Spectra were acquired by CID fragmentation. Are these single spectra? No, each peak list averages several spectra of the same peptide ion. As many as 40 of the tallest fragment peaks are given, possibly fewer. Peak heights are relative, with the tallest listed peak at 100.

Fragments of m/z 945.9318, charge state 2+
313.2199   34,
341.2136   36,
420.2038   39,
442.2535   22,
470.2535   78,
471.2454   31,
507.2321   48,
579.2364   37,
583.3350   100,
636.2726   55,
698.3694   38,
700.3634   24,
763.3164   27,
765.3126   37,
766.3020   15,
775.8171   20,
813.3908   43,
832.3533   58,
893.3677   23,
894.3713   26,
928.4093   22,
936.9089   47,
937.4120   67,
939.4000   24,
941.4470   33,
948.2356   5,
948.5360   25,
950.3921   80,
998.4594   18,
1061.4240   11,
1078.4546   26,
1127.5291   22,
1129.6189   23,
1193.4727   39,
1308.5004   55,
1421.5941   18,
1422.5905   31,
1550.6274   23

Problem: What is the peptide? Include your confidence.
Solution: VGAIELDDQGQEESGSEK
Reliability: 99%
Competing matches: none

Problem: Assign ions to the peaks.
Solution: a4 = 313.2199, b4 = 341.2136, y4 = 420.2038, a5 = 442.2535, b5 = 470.2535, int(IELD) = 471.2454, y5 = 507.2321, b6 = 583.3350, y6 = 636.2726, b7 = 698.3694, y7 = 765.3126, y14++ = 775.8171, b8 = 813.3908, y15++ = 832.3533, y8 = 893.3677, y8 isotope = 894.3713, precursor-H2O++ = 936.9089, precursor-NH3++ = 937.4120, b9 = 941.4470, y9 = 950.3921, b10 = 998.4594, y10-NH3 = 1061.4240, y10 = 1078.4546, y11 = 1193.4727, y12 = 1308.5004, y13 = 1421.5941, y13 isotope = 1422.5905, y14 = 1550.6274

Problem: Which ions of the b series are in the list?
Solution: b4, b5, b6, b7, b8, b9 and b10.

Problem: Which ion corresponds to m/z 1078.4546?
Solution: Identity of m/z 1078.4546: y10 - the last 10 residues (QGQEESGSEK), charge 1+.

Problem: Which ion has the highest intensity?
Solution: Ion: b6. m/z: 583.3350. Corresponds to the first 6 residues (VGAIEL), charge 1+.